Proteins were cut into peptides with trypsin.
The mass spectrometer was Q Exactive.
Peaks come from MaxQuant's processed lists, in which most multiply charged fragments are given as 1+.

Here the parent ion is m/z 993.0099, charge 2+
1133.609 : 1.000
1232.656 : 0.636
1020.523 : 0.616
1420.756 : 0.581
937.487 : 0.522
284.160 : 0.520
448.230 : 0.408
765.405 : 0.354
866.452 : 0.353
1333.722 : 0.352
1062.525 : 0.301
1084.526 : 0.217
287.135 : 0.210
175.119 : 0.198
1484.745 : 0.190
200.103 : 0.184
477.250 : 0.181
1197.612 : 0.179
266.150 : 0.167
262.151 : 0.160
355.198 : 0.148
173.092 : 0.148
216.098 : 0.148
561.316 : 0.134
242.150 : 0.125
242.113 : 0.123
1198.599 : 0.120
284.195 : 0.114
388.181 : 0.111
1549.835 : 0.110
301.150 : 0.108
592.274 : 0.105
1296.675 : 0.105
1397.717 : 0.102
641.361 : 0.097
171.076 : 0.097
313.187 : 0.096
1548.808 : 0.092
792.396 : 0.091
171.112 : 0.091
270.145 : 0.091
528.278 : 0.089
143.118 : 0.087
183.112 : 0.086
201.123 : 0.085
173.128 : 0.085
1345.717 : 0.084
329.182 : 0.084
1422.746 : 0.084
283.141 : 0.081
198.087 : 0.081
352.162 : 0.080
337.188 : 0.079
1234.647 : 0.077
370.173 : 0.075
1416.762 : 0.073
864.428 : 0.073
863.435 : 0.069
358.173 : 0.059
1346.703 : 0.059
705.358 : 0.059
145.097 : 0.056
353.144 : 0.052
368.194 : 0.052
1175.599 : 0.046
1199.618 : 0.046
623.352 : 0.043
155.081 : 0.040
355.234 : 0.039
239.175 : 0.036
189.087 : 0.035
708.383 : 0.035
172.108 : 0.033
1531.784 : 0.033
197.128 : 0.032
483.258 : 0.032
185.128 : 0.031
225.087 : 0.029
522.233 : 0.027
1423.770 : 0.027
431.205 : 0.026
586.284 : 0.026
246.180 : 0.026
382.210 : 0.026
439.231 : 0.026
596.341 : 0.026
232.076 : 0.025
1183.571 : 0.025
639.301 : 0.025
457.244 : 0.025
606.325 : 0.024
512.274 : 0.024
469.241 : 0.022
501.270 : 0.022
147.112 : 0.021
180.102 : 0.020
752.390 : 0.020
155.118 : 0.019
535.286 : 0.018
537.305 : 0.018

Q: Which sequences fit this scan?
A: LSTAQSTVLM[Oxidation]ATGFIWSR
Confidence in the match: 99%
Not ruled out: nothing close

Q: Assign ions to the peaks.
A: 173.128 [a2], 175.119 [y1], 183.112 [b2-H2O], 201.123 [b2], 262.151 [y2], 283.141 [internal-TAQ-H2O], 284.160 [b3-H2O], 287.135 [internal-AQS], 301.150 [internal-TAQ], 355.198 [b4-H2O], 388.181 [internal-STAQ], 431.205 [y3-NH3], 448.230 [y3], 483.258 [b5-H2O], 501.270 [b5], 561.316 [y4], 708.383 [y5], 765.405 [y6], 866.452 [y7], 937.487 [y8], 1020.523 [y9-CH4SO], 1084.526 [y9], 1133.609 [y10-CH4SO], 1197.612 [y10], 1296.675 [y11], 1333.722 [y12-CH4SO], 1397.717 [y12], 1420.756 [y13-CH4SO], 1484.745 [y13], 1548.808 [y14-CH4SO]

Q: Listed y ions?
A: y1, y2, y3, y4, y5, y6, y7, y8, y9, y10, y11, y12 and y13.